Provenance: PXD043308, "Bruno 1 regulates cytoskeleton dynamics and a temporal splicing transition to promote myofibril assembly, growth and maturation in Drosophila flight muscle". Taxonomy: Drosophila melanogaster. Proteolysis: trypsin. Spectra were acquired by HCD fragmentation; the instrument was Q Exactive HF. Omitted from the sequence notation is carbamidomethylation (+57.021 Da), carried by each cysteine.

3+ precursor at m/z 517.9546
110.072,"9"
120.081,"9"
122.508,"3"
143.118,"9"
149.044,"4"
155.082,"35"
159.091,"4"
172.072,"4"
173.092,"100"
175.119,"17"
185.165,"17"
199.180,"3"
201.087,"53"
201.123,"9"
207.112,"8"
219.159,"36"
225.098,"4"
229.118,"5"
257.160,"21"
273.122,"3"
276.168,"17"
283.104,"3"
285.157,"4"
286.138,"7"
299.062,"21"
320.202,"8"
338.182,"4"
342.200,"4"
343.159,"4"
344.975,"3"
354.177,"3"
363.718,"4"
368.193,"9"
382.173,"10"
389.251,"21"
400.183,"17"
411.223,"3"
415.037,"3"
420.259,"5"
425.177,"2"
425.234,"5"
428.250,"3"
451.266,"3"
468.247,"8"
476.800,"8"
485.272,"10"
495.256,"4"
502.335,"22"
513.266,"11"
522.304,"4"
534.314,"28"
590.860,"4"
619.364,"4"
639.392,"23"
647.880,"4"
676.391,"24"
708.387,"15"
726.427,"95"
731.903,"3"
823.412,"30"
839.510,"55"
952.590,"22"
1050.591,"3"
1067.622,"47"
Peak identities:
ion	m/z
y1 +R	175.12
y2 +T	276.17
y3 +I	389.25
y4 +I	502.34
y5 +H	639.39
y5^2	320.20
y6 +S	726.43
y6^2	363.72
y7 +I	839.51
y7^2	420.26
y8 +L	952.59
y8^2	476.80
y9 +D	1067.62
y9^2	534.31
y10^2 +I	590.86
y11^2 +G	619.36
y12^2 +G	647.88
y13^2 +G	676.39
b2 +AE	201.09
y9-17	1050.59
y14-18^2	731.90
a2	173.09
int(GGG)	172.07
int(IS)	201.12
int(SH)	225.10
int(ID)	229.12
int(GGGI)	285.16
int(GID)	286.14
int(ISH)	338.18
int(IDL)	342.20
int(GGID)	343.16
int(LISH)	451.27
Imm-H	110.07
Candidates, best first:
1. AEGGGIDLISHIITR (prob. 99%)
Intensity explained: 66% | Bonds covered: 13 of 14 | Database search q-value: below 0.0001 | Protein match: Glycerol-3-phosphate dehydrogenase [NAD(+)], cytoplasmic (Gpdh1, P13706) | Protein positions: 126-140 | Organism: Drosophila melanogaster | Observed mass: 1550.842 Da